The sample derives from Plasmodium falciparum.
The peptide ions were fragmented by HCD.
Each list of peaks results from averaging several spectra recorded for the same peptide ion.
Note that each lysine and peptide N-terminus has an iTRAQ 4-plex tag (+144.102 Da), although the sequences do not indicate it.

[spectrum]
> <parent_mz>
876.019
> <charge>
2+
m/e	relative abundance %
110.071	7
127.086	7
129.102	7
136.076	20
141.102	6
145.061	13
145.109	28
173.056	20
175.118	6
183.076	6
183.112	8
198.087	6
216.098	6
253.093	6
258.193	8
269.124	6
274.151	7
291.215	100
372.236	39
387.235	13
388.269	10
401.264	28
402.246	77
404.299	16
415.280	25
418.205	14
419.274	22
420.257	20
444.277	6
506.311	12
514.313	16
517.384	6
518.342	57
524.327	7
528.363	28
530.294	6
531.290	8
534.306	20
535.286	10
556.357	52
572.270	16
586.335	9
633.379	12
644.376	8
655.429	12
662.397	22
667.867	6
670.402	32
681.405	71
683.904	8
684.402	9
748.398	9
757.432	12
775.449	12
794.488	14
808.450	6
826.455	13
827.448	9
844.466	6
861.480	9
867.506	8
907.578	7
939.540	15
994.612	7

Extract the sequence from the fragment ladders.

A precursor at m/z 876.019 with charge 2+ means a neutral mass of 1750.023 Da.

In the y series, reading runs from the C-terminus and begins at water plus a proton (19.018):
y1 291.215: +272.197 = K(+144.10)
y2 419.274: +128.059 = Q
y3 518.342: +99.068 = V
y4 681.405: +163.063 = Y
y5 794.488: +113.083 = L/I
y6 907.578: +113.090 = L/I
y7 994.612: +87.034 = S
From the end of the y ladder to the whole peptide (MH+): 756.42 = a stretch that the mass alone does not identify

Beginning at a proton (1.007), read the b ions from the N-terminus:
b1 258.193: +257.186 = L/I with the terminal +144.10
b2 372.236: +114.043 = N
b4 556.357: +184.121 = a gap that fits A + L/I (order open)
b5 670.402: +114.045 = N
b6 757.432: +87.030 = S
b7 844.466: +87.034 = S

Reading, N- to C-terminus: LN<184.121>NSSLLYVQK (unresolved stretches are given as masses). Any L could be I.

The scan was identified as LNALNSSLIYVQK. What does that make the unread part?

AL accounts for the 184.121 gap (calc. 184.121).
Its calculated mass is 1750.023 Da, and the precursor gives 1750.023.

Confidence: 99%
Ions assigned: 291.215: y1, 402.246: y2-NH3, 681.405: y4, 518.342: y3, 556.357: b4, 372.236: b2, 670.402: b5, 145.109: intact tag, 401.264: y2-H2O, 528.363: a4, 415.280: a3, 419.274: y2, 136.076: imm(Y), 939.540: b8-H2O, 794.488: y5, 826.455: b7-H2O, 757.432: b6, 827.448: b7-H2O isotope, 867.506: p-NH3++, 258.193: b1, 994.612: y7, 907.578: y6, 844.466: b7